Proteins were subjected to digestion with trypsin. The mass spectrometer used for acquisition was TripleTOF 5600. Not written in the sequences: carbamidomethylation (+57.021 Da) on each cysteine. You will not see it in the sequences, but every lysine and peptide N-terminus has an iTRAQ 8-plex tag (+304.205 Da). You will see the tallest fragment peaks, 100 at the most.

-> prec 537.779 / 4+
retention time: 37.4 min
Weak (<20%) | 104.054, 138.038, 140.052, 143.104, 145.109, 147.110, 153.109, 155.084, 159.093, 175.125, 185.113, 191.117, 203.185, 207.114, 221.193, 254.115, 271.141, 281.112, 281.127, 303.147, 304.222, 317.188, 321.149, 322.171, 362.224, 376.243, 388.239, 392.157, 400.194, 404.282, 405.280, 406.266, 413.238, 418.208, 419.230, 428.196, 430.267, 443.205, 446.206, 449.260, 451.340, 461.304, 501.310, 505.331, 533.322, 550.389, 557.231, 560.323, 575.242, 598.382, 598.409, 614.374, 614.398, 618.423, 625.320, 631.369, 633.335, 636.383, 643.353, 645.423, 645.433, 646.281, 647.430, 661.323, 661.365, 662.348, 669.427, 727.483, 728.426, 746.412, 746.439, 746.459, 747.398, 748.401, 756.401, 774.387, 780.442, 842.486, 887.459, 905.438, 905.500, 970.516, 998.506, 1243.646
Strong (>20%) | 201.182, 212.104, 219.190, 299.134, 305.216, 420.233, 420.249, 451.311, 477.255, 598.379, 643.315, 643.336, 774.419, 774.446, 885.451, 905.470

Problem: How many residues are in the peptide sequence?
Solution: Number of residues: 15.

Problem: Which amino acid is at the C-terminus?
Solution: Lysine, symbol K.

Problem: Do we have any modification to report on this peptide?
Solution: Yes, modified as follows: deamidation on N1.

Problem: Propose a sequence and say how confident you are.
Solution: N[Deamidated]GPSLMPGGSFEAFK
Reliability: very strong, 99%
Lower-ranked matches: none

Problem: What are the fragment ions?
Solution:
Imm-M	104.054
b1+	420.233
a2+	449.260
y1+	451.311
b2+	477.255
internal PGGSFE	575.242
y2+	598.382
b4-H2O+	643.336
b5-H2O+	756.401
b5+	774.419
y4-H2O+	780.442
b6-H2O+	887.459
b6+	905.470
y9+	1243.646

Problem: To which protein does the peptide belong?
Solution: 6-phosphogluconate dehydrogenase, decarboxylating (Ahy_A04g017421, A0A445DAZ1), residues 141 to 155 (other genes whose proteins hold it: 1).

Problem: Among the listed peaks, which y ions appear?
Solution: y1, y2 and y9.

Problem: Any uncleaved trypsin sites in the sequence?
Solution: None.

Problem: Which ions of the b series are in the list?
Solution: b1, b2, b5 and b6.